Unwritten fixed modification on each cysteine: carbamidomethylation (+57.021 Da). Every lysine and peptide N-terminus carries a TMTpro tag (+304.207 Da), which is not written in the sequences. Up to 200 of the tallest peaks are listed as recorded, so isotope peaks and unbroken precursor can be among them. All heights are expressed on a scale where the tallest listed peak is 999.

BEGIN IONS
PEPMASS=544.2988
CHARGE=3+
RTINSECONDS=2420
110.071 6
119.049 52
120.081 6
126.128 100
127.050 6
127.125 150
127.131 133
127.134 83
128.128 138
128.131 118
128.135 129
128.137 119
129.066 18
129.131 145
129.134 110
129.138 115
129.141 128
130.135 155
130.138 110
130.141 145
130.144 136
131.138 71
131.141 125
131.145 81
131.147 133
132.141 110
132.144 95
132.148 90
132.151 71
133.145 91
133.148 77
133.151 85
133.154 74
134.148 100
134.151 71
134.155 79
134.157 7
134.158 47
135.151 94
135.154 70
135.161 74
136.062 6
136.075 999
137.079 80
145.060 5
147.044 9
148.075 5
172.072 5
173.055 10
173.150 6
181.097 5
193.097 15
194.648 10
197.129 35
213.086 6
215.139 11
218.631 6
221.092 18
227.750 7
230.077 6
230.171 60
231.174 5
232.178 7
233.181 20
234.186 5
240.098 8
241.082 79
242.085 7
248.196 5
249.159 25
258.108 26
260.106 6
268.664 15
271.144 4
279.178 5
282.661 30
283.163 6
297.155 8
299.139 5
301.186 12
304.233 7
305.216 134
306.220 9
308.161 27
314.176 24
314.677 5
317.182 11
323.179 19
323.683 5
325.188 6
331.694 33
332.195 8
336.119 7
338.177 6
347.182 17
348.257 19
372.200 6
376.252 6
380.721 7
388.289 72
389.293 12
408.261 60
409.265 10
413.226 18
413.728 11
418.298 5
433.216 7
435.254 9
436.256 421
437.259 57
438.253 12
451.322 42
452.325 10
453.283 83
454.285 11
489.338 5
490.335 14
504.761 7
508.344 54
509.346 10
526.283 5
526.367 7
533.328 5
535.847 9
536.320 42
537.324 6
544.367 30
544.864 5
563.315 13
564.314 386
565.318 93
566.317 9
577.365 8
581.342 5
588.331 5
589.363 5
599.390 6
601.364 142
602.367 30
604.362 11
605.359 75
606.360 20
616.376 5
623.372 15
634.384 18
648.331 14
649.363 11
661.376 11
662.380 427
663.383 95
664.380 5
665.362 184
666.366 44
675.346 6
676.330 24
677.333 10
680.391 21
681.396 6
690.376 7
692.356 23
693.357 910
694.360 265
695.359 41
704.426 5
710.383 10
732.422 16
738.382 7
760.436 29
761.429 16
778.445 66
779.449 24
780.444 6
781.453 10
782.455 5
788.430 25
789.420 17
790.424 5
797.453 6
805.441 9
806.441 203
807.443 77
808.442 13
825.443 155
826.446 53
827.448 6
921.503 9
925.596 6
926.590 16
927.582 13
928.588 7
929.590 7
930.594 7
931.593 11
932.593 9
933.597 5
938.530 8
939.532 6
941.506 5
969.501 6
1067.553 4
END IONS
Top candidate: not identified
Measured neutral mass: 1629.875 Da

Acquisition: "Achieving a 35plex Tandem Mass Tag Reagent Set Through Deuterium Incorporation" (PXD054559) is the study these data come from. Taxonomy: Homo sapiens. Conditions of this sample: material: cells. The protease here was trypsin. Ion dissociation was performed by HCD.